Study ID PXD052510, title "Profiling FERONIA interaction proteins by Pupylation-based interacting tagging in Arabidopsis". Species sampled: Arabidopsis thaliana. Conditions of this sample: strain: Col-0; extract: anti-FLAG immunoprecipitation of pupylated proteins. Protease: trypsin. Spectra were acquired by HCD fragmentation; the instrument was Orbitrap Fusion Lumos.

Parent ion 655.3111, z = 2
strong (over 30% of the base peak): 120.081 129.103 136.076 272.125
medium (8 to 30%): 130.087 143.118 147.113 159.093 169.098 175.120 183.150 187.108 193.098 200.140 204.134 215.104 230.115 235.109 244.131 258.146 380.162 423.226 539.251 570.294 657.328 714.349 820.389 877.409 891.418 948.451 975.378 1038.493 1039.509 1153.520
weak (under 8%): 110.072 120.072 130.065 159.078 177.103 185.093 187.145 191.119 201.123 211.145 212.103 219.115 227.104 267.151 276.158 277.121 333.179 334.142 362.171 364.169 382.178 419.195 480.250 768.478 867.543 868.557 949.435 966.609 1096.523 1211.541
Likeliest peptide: [+57.0215]-VDFAYSFFEK (75%); alternatively VD[+57.0215]FAYSFFEK (10%); alternatively another sequence or form (15%)
Peaks accounted for, assuming the first: 147.113 = y1 | 276.158 = y2 | 423.226 = y3 | 570.294 = y4 | 657.328 = y5 | 820.389 = y6 | 891.418 = y7 | 1038.493 = y8 | 1153.520 = y9 | 272.125 = b2 | 419.195 = b3 | 130.087 = y1-NH3 | 258.146 = y2-H2O | 129.103 = a1 | 244.131 = a2 | 191.119 = internal FA-CO | 219.115 = internal FA | 235.109 = internal AY | 277.121 = internal FE | 334.142 = internal DFA | 382.178 = internal FAY | 120.081 = immonium F | 136.076 = immonium Y